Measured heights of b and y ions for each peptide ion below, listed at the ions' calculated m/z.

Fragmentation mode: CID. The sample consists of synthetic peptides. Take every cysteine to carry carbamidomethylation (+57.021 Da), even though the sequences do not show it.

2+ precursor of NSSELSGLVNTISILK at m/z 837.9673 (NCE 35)
260.20 50 y2
373.28 50 y3
418.16 50 b4
460.31 480 y4
531.24 100 b5
573.40 90 y5
618.27 110 b6
629.39 20 y12 2+
674.44 120 y6
675.29 50 b7
693.91 40 y13 2+
737.43 90 y14 2+
780.95 40 y15 2+
788.38 979 b8
887.45 999 b9
1000.64 180 y9
1001.49 100 b10
1057.66 769 y10
1102.54 50 b11
1144.69 789 y11
1215.62 230 b12
1257.78 290 y12
1302.65 70 b13
1386.82 80 y13
1415.74 70 b14
1473.85 30 y14
1528.82 120 b15

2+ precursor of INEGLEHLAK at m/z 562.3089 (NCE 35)
218.15 60 y2
228.13 160 b2
331.23 70 y3
357.18 180 b3
384.22 130 y7 2+
397.20 60 b7 2+
414.20 50 b4
448.75 80 y8 2+
453.74 60 b8 2+
468.29 170 y4
489.26 30 b9 2+
505.77 619 y9 2+
527.28 40 b5
597.34 270 y5
656.33 30 b6
710.42 100 y6
767.44 999 y7
793.38 90 b7
896.48 589 y8
906.47 140 b8
977.51 180 b9
1010.53 120 y9

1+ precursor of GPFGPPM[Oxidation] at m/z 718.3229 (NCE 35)
263.11 240 y2
302.15 20 b3
359.17 20 b4
360.16 999 y3
417.18 689 y4
456.22 220 b5
553.28 140 b6
564.25 120 y5
661.30 40 y6

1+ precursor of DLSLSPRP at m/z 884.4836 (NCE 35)
369.22 20 y3
456.26 10 y4
516.27 10 b5
569.34 20 y5
656.37 40 y6
769.42 999 b7

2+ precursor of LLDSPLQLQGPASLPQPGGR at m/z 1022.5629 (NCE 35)
386.21 270 y4
429.23 10 b4
514.27 30 y5
526.29 20 b5
611.33 999 y6
639.37 50 b6
703.38 40 y14 2+
724.41 300 y7
759.92 30 y15 2+
767.43 120 b7
808.45 290 y16 2+
811.44 170 y8
851.97 230 y17 2+
880.51 190 b8
882.48 30 y9
909.48 100 y18 2+
966.02 70 y19 2+
979.53 500 y10
1008.57 340 b9
1036.55 689 y11
1065.59 150 b10
1162.65 20 b11
1164.61 340 y12
1233.68 120 b12
1277.70 290 y13
1320.72 140 b13
1405.75 140 y14
1433.80 569 b14
1518.84 20 y15
1530.85 20 b15
1615.89 40 y16
1658.91 390 b16
1870.01 40 b19

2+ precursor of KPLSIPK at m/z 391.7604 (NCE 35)
147.11 59 y1
226.15 176 b2
244.17 235 y2
327.71 206 y6 2+
357.25 29 y3
444.28 59 y4
539.36 294 b5
557.37 118 y5
636.41 118 b6
654.42 999 y6

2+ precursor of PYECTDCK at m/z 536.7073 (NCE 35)
261.12 220 b2
262.11 60 y4 2+
307.14 879 y2
342.13 10 y5 2+
390.17 170 b3
406.65 30 y6 2+
422.17 70 y3
488.18 110 y7 2+
523.22 130 y4
550.20 70 b4
651.24 40 b5
683.25 330 y5
766.27 999 b6
812.29 969 y6
926.30 60 b7
975.35 310 y7

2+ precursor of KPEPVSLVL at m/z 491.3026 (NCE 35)
231.17 80 y2
355.20 20 b3
376.22 170 b7 2+
425.76 999 b8 2+
431.29 10 y4
551.32 30 b5
627.41 20 y6
638.35 30 b6
751.43 559 b7
850.50 380 b8

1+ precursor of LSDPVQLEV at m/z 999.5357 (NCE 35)
413.20 10 b4
488.27 80 y4
512.27 30 b5
640.33 240 b6
684.39 280 y6
753.41 769 b7
799.42 110 y7
882.46 999 b8

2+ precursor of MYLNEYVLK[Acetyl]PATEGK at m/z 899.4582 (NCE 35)
295.11 10 b2
333.18 20 y3
408.20 20 b3
434.22 30 y4
505.26 20 y5
522.24 10 b4
602.31 999 y6
651.28 50 b5
733.37 10 b12 2+
752.41 40 y13 2+
772.42 420 y7
814.34 50 b6
885.50 330 y8
913.41 50 b7
984.57 180 y9
1026.50 150 b8
1147.64 190 y10
1196.60 500 b9
1276.68 40 y11
1364.69 20 b11
1390.72 60 y12
1465.74 30 b12
1503.81 10 y13
1594.78 20 b13

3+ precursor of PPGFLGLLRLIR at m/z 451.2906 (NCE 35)
175.12 10 y1
420.79 20 y7 2+
477.33 30 y8 2+
550.87 40 y9 2+
579.38 220 y10 2+
589.38 20 b11 2+
627.91 999 y11 2+

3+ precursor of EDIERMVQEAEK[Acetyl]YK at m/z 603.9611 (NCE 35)
240.64 70 y3 2+
245.08 40 b2
305.17 30 y4 2+
310.18 270 y2
340.68 210 y5 2+
358.16 50 b3
387.68 60 b6 2+
405.21 110 y6 2+
437.21 170 b7 2+
469.23 719 y7 2+
480.28 300 y3
487.20 90 b4
501.24 250 b8 2+
518.77 90 y8 2+
565.76 310 b9 2+
584.29 190 y9 2+
609.32 480 y4
643.30 40 b5
662.34 430 y10 2+
665.80 90 b11 2+
680.36 749 y5
726.86 340 y11 2+
750.85 150 b12 2+
774.35 50 b6
783.40 440 y12 2+
809.40 999 y6
832.39 100 b13 2+
840.92 50 y13 2+
873.41 110 b7
937.46 909 y7
1001.47 40 b8
1036.53 20 y8
1330.59 30 b11

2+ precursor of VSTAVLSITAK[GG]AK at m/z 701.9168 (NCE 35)
218.15 30 y2
288.16 10 b3
359.19 140 b4
373.23 10 y6 2+
458.26 180 b5
460.29 300 y3
473.29 20 y8 2+
522.82 70 y9 2+
531.32 390 y4
558.34 50 y10 2+
571.34 170 b6
593.35 20 b11 2+
608.87 150 y11 2+
628.86 20 b12 2+
632.37 739 y5
652.38 90 y12 2+
658.38 80 b7
745.46 370 y6
771.46 50 b8
832.49 999 y7
872.51 50 b9
943.55 30 b10
945.57 879 y8
1044.64 190 y9
1115.68 60 y10
1185.68 90 b11
1216.73 20 y11
1256.72 100 b12